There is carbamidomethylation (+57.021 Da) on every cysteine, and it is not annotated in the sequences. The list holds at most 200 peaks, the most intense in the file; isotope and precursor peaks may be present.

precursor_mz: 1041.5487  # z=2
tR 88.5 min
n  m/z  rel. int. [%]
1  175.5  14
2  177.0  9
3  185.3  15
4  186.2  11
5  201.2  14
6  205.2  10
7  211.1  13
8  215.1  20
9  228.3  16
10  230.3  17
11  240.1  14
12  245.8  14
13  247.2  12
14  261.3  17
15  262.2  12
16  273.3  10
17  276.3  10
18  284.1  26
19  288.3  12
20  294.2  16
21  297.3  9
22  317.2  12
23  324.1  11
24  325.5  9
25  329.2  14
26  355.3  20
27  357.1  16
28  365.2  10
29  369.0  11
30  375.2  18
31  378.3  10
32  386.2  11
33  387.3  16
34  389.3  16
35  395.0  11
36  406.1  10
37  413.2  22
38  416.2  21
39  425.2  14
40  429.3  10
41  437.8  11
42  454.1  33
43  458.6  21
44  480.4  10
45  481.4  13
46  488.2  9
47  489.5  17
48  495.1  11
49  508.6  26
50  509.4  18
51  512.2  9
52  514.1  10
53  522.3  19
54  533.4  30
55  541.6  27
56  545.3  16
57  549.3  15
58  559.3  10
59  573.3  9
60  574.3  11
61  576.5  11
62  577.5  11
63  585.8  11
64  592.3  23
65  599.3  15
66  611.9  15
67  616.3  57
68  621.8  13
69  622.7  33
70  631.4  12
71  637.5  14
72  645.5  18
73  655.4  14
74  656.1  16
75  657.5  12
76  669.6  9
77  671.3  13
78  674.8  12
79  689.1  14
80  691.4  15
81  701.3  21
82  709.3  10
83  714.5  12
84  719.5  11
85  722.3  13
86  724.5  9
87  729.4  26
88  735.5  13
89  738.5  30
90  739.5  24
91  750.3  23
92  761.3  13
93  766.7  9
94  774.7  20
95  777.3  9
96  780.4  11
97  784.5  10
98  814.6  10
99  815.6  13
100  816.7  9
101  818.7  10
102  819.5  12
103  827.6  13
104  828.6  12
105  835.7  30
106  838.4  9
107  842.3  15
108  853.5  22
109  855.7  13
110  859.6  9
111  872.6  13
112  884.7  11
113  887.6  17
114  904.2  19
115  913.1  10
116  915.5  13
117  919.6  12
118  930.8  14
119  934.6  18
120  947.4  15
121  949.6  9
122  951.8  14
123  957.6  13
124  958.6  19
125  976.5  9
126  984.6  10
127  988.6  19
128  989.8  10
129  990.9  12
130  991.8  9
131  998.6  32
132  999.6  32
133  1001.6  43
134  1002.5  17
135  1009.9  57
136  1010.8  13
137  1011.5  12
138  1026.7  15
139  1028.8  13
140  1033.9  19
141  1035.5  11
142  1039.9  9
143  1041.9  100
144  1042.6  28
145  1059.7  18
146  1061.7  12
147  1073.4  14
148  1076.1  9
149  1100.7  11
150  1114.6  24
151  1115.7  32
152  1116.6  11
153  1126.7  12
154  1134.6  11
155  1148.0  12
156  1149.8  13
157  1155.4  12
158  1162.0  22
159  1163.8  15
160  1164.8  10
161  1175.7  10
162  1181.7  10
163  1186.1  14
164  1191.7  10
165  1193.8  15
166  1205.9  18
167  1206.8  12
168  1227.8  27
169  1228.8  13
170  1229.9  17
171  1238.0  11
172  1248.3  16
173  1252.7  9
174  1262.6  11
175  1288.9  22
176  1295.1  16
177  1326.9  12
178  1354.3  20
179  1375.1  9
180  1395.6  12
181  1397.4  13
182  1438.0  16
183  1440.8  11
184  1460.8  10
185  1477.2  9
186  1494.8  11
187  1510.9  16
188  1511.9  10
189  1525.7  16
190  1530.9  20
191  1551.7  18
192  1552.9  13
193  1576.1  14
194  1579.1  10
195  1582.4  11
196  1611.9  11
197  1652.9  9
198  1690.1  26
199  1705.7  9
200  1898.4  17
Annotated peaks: y2 (294.2), y4 (508.6), y6 (735.5), y7 (872.6), y8 (1001.6), y9 (1114.6), y10 (1227.8), y11 (1326.9), y17(2+) (949.6), b2 (185.3), b9 (855.7), b16 (1690.1), y2-H2O (276.3), y8-NH3 (984.6), b8-H2O (738.5), b12-NH3 (1193.8), y8 M+1 (1002.5), y10 M+1 (1228.8)
Likeliest peptide: LAEGGNTLVIIEHNLDVM(ox)K [strong]
Modifications: oxidation on M18
Calculated monoisotopic mass: 2081.0827 Da
Explained intensity: 11%
Backbone bonds with an ion: 10 of 18
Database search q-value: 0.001
Taxon: Deinococcus radiodurans
Precursor neutral mass: 2081.083 Da
Order taken from the database: L1-A2, E3-L8, N14-L15, M18-K19

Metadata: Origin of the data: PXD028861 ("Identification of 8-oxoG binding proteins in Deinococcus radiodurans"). Sample from Deinococcus radiodurans R1 = ATCC 13939 = DSM 20539. Sample details: strain: R1 (ATCC 13939); material: whole-cell lysate; genotype: wild type; treatment: 8-oxoG-modified RNA bait; medium: TGY; time: harvested at OD600 0.8; extract: RNA affinity pull-down eluate. Protein cleavage by trypsin. Which fragmentation method? HCD. Fragment masses are of low resolution, good to about 0.5 m/z.